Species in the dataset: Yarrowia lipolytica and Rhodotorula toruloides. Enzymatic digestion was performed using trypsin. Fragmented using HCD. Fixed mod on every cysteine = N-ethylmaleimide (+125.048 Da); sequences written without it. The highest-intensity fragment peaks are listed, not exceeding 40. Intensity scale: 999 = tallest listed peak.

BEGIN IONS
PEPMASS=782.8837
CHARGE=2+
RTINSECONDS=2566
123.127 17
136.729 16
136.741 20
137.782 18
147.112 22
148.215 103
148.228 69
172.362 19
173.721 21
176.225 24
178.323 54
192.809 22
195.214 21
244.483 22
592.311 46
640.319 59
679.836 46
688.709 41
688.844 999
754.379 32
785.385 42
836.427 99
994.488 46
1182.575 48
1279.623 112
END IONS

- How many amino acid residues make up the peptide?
  Its length is 15 residues.

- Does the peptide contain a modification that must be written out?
  No, none.

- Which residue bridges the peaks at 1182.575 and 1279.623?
  The match is proline (P): gap 97.048, residue mass 97.053.

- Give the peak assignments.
  147.112 -> y1; 592.311 -> y5; 640.319 -> y12^2+; 679.836 -> y13-H2O^2+; 688.844 -> y13^2+; 836.427 -> y7; 994.488 -> y9; 1182.575 -> y11; 1279.623 -> y12

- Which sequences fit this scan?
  {"STPPTSSAPFPQGYK": 0.99}